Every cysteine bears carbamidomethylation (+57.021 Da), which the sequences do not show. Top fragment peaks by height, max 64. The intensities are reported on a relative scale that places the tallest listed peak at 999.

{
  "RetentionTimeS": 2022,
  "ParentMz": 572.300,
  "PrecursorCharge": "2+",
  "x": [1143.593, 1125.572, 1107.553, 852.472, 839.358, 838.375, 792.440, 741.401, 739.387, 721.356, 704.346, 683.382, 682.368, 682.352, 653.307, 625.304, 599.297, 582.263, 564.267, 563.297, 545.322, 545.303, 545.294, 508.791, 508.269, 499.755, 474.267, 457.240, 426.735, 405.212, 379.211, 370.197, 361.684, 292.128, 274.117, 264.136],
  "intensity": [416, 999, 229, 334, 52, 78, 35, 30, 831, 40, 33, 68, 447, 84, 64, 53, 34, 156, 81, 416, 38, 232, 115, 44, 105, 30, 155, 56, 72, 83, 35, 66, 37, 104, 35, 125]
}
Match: QYIGHAGELR
How sure: very high, 99%
Formula: C50H78N16O15 | Share of listed intensity explained: 68% | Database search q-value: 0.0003
Assignments: 264.136 = a2 | 274.117 = b2-H2O | 292.128 = b2 | 361.684 = y7-NH3^2 | 370.197 = y7^2 | 379.211 = int(IGHA) | 405.212 = b3 | 426.735 = y8^2 | 457.240 = y4-NH3 | 474.267 = y4 | 499.755 = y9-NH3^2 | 508.269 = y9^2 | 545.303 = y5 | 563.297 = prec-H2O^2 | 582.263 = b5-NH3 | 599.297 = b5 | 653.307 = b6-NH3 | 682.368 = y6 | 739.387 = y7 | 838.375 = b8-H2O | 839.358 = b8-NH3 | 852.472 = y8 | 1143.593 = prec

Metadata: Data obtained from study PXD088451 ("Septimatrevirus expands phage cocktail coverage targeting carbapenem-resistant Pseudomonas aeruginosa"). Septimatrevirus and Pbunavirus phages were isolated and characterized for host range against carbapenem-resistant Pseudomonas aeruginosa, cytotoxicity and cocktail stability. Proteomics was used to characterize a purified phage preparation (virion proteins); a single run is deposited. The peptides result from digestion with trypsin. Which instrument? timsTOF HT.